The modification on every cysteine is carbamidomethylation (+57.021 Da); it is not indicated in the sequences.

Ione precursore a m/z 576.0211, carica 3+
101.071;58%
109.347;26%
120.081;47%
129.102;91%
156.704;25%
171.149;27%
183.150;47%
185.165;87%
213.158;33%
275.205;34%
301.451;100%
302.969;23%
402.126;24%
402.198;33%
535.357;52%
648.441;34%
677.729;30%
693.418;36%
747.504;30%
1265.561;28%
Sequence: VLQPLEEAVVIIFKK
Match confidence: 90%
Mods: none | Formula: C83H140N18O21 | Monoisotopic mass: 1725.0440 Da | Precursor error: -1.5 ppm | Share of listed intensity explained: 58% | Residues the ladder does not order: V1-L2, P4-V9, I12-F13
Peaks accounted for: Q immonium = 101.07 | F immonium = 120.08 | y1-18 = 129.10 | a2 = 185.17 | b2 = 213.16 | y2 = 275.21 | y4 = 535.36 | y5 = 648.44 | y12^2 = 693.42 | y6 = 747.50

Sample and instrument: The sample analysed here came from Sus scrofa domesticus. Cleaved with trypsin. Tandem mass spectra were obtained on Q Exactive HF by means of HCD fragmentation.